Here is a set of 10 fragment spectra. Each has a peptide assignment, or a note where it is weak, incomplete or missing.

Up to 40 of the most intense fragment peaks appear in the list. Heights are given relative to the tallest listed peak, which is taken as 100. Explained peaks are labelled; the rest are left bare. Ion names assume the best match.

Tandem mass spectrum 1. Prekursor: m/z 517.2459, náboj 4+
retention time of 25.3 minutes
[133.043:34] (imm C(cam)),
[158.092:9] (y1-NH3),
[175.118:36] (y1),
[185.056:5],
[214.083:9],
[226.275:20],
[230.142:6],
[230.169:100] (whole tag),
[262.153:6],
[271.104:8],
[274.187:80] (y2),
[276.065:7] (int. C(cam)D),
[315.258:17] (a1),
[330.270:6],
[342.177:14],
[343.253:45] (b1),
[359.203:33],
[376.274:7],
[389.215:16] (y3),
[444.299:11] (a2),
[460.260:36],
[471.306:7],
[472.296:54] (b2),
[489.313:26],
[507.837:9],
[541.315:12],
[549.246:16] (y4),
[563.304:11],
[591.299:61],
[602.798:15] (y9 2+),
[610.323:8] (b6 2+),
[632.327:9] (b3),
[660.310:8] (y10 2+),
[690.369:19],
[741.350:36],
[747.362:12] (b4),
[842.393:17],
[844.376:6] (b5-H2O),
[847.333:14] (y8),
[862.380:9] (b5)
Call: (tmt)-IEC(cam)DDK(tmt)GDGS(-h2o)C(cam)DVR [0.60] or (tmt)-IEC(cam)DDK(tmt)GD(-h2o)GSC(cam)DVR [0.25]

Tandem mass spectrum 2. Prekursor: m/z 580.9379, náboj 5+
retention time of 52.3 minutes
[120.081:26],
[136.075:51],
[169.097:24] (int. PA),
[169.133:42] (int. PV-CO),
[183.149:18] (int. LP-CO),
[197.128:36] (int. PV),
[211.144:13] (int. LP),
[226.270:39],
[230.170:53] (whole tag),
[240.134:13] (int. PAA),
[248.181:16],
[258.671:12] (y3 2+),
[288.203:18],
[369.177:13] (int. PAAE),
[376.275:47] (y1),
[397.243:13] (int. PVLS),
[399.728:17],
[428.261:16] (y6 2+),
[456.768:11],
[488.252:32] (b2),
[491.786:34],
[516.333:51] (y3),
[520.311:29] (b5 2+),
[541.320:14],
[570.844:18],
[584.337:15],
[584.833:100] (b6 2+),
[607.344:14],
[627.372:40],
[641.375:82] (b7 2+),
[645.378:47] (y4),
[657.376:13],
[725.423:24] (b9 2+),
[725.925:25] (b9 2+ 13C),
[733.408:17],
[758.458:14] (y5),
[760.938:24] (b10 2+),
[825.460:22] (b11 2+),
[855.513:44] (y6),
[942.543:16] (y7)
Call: (tmt)-EEPPK(tmt)ELPAAEPVLSPLEGT(-h2o)K(tmt) [0.90]

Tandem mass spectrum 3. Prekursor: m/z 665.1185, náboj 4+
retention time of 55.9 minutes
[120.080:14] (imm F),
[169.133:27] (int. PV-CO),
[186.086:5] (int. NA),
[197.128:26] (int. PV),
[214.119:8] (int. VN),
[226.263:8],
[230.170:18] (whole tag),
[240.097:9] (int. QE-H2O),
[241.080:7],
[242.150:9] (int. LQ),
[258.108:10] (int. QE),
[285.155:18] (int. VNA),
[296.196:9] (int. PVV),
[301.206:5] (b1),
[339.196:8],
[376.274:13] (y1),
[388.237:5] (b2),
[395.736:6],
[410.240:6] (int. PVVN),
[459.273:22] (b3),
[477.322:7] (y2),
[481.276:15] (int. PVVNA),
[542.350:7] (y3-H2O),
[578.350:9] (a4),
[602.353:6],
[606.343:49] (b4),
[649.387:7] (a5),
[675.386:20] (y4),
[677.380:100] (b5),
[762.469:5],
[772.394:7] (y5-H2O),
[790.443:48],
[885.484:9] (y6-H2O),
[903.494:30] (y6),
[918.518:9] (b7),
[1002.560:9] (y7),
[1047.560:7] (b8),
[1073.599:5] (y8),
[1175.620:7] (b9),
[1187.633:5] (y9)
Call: (tmt)-ASAFALQEQPVVNAVIDDT(-h2o)TK(tmt) [0.75] or (tmt)-ASAFALQEQPVVNAVIDD(-h2o)TTK(tmt) [0.10]

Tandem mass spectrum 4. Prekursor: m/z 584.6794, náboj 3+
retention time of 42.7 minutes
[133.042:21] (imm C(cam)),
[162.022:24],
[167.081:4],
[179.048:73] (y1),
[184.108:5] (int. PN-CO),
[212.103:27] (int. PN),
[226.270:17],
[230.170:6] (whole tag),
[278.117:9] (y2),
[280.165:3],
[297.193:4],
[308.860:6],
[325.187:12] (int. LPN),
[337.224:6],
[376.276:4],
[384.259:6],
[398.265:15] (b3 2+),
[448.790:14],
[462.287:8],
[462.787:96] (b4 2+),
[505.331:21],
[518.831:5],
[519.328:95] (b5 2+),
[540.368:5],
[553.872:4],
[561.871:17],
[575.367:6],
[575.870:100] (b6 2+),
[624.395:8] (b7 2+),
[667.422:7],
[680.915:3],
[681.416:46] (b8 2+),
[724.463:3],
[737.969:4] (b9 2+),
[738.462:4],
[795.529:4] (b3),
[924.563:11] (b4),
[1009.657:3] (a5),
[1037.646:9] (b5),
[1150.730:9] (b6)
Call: (tmt)-K(tmt)AHEILPNLVC(cam) [0.99]

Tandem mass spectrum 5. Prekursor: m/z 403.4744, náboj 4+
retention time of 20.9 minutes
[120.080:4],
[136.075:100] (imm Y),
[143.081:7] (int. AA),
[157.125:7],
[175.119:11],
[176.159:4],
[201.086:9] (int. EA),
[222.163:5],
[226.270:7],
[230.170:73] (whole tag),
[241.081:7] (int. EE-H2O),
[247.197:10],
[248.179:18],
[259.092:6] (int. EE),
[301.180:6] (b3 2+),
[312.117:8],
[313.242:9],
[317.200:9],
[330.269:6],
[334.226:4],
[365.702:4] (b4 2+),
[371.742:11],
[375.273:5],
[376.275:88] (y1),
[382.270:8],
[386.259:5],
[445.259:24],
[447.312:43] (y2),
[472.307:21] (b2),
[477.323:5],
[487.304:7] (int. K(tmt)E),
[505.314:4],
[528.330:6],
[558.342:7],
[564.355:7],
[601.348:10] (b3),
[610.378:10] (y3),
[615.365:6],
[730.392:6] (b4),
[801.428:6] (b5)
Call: NK(tmt)EEAAEYAK(tmt) [0.99]

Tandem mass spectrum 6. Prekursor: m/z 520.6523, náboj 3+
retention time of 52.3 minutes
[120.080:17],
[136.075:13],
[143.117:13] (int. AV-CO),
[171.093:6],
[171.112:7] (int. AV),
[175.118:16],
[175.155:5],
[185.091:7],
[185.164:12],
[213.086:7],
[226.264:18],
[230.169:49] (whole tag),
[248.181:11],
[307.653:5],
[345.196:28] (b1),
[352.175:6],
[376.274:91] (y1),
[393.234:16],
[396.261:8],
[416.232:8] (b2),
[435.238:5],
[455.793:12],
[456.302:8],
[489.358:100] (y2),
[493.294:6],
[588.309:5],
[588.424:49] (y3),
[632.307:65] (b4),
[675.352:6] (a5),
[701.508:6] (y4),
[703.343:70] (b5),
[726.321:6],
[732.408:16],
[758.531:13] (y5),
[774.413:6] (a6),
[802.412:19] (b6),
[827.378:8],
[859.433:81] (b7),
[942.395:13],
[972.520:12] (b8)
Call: (tmt)-N(deam)ATDAVGIVLK(tmt) [0.99]

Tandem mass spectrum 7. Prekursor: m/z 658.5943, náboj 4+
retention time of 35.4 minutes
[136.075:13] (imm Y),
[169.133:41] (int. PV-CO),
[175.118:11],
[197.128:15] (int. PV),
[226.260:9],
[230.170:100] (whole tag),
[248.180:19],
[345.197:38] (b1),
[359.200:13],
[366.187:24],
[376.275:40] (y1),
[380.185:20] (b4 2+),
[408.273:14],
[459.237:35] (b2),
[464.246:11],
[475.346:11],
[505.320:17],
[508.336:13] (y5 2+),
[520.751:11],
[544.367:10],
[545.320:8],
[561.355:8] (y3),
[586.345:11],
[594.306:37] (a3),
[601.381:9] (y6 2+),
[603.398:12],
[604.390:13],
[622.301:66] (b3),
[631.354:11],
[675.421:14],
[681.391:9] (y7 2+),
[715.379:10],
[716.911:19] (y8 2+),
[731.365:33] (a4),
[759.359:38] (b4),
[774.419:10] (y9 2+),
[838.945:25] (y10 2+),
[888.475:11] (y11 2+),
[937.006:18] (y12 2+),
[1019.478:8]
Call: (tmt)-N(deam)NYHPVEDAC(cam)WK(tmt)PGQK(tmt) [0.95]

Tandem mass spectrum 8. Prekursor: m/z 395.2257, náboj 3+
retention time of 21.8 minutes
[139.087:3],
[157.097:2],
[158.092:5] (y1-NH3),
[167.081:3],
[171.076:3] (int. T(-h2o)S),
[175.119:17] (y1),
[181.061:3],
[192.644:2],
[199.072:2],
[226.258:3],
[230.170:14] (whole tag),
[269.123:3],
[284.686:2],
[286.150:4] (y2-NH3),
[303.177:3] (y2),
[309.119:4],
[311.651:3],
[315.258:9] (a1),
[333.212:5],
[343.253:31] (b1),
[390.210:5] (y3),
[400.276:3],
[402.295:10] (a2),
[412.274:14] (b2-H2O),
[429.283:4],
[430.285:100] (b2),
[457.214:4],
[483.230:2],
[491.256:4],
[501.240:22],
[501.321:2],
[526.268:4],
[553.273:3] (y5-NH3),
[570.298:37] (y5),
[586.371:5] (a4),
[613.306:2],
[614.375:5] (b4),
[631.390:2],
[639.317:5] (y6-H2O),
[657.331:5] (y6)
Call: (tmt)-LSPSPT(-h2o)SQR [0.70]

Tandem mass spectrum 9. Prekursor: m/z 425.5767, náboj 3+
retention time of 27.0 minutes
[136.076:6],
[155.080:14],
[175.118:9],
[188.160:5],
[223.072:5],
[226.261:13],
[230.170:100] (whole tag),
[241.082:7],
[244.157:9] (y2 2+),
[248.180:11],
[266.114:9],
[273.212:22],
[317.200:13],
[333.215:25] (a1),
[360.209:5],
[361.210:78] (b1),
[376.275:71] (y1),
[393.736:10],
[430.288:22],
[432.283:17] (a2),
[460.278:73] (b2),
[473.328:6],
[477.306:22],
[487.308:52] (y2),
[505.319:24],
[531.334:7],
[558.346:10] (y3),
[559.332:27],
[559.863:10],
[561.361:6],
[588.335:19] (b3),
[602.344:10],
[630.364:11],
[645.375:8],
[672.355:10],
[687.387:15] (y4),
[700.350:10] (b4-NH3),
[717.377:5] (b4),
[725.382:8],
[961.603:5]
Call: (tmt)-MVQEAE(-h2o)K(tmt) [0.80]

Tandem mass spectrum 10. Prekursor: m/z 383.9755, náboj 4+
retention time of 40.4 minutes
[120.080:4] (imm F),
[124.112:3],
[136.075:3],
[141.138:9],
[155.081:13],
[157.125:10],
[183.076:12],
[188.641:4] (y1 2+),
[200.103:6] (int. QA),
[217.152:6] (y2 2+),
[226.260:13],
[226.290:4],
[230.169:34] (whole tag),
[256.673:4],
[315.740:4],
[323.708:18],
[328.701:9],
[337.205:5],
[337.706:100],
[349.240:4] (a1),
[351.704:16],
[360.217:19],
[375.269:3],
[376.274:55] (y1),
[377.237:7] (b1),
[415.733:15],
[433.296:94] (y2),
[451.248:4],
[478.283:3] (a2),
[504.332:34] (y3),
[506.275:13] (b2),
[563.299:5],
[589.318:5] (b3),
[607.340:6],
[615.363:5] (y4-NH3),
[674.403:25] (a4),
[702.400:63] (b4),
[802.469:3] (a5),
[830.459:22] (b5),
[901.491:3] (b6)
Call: (tmt)-FET(-h2o)LQAQAGK(tmt) [0.90]

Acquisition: The material is from Homo sapiens. The study examines how the kinase MST4 drives osteosarcoma cell proliferation. SaOS-2 osteosarcoma cells overexpressing MST4 were compared with empty-vector control cells (three dish replicates each) by TMT-labelled quantitative proteomics, with follow-up PRM validation and siRNA knockdown of candidate proteins. Sample conditions: strain: SaOS-2; material: osteosarcoma cells; tmt mix: MST4 overexpression and empty vector control, three replicates each. Peptides were produced with trypsin as the protease. The peptide ions were fragmented by HCD; the mass spectrometer was Orbitrap Fusion.